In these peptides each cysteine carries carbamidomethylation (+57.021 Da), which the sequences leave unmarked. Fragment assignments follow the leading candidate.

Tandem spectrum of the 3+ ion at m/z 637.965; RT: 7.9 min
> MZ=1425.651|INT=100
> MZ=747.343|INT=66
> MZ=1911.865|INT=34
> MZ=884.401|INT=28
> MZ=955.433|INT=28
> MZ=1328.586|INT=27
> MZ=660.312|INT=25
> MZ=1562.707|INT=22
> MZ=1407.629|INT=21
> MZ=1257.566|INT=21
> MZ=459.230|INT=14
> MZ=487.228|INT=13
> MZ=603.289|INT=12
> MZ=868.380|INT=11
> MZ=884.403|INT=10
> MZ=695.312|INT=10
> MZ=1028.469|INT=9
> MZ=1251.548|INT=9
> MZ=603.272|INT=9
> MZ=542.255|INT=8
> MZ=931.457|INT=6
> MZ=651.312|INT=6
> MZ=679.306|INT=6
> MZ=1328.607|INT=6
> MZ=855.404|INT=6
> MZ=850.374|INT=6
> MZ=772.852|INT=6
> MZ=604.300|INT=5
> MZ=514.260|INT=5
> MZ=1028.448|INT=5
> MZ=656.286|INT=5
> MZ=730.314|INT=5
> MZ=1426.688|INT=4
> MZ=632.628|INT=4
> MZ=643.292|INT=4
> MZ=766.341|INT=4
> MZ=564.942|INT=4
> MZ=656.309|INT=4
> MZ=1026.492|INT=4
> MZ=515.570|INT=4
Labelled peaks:
y4 603.29
y5 660.31
y6 747.34
y7 884.40
y8 955.43
y9 1026.49
y12 1257.57
y13 1328.61
y14 1425.65
y15 1562.71
y16(2+) 855.40
b4 487.23
b11 1028.47
y5-NH3 643.29
y6-NH3 730.31
y13-NH3(2+) 656.29
y14-H2O 1407.63
y15-H2O(2+) 772.85
b9-H2O 868.38
a4 459.23
precursor 1911.87
Ranked matches: {"TTFHPAGSSAAHSGHYQR": 0.99}
Theoretical neutral mass: 1910.8772 Da | Intensity explained: 73% | Bonds covered: 11 of 17 | Protein: Zona pellucida sperm-binding protein 2 (Zp2, P20239) | Protein positions: 568-585 | Taxon: Mus musculus | Stretches of unproven order: G7-S9, H15-R18

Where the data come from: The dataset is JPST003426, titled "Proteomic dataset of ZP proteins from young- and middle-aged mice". The sample was prepared from Mus musculus. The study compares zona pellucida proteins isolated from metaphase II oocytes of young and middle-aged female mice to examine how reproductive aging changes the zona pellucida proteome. Protease used: trypsin.